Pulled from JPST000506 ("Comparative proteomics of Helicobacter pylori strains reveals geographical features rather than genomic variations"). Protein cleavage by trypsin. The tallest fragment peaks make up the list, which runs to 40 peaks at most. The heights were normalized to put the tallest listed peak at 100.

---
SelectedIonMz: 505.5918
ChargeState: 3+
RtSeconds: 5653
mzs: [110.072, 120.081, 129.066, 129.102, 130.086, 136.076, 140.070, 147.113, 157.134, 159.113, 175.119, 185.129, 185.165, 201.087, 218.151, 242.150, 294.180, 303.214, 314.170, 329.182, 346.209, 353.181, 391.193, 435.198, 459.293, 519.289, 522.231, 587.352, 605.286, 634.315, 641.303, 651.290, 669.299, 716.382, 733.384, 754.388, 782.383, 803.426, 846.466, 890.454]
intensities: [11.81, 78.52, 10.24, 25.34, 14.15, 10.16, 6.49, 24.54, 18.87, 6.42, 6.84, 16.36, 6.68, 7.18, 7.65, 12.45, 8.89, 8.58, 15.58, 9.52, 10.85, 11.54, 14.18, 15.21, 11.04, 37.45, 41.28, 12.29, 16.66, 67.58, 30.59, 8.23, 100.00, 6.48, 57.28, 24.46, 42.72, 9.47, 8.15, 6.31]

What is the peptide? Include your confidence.
1) RYDSFIVDSERK, 0.99

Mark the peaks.
147.113 [y1], 303.214 [y2], 519.289 [y4], 634.315 [y5], 733.384 [y6], 846.466 [y7], 435.198 [b3], 522.231 [b4], 669.299 [b5], 782.383 [b6], 129.102 [y1-H2O], 130.086 [y1-NH3], 651.290 [b5-H2O], 641.303 [a5], 754.388 [a6], 120.081 [imm F], 136.076 [imm Y]

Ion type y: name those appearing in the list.
y1, y2, y4, y5, y6 and y7.

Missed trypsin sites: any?
2, located after R1 and R11.